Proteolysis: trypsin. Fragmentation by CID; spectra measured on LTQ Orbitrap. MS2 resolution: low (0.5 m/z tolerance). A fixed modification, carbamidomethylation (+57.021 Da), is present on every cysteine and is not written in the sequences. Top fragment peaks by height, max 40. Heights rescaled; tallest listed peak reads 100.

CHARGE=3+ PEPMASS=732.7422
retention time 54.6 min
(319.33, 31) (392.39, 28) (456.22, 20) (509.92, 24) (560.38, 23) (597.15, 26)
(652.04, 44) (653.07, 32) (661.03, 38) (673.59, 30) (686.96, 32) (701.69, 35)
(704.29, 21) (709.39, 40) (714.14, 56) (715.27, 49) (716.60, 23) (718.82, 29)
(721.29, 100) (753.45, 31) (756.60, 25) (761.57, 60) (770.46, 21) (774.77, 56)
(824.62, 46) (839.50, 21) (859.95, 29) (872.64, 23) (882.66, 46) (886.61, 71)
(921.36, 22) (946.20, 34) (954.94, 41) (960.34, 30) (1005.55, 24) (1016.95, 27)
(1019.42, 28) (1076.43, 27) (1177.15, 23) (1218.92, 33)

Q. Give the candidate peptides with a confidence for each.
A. AAVRLLEEHTAEDLVAAFLK
Posterior probability: 99%

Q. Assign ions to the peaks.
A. {"b12++": 661.03, "y19+++ or b13-H2O++": 709.39, "b13++": 718.82, "b7": 753.45, "y7": 761.57, "b14++": 774.77, "b15++": 824.62, "b16++": 859.95, "b8": 882.66, "b17-H2O++": 886.61, "y9": 1005.55, "b19-H2O++ or b19-NH3++": 1016.95, "b9 or y18-NH3++": 1019.42, "y10": 1076.43}

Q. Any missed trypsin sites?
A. 1 missed, following R4.

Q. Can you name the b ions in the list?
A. b7, b8, b12, b13, b14, b15 and b16.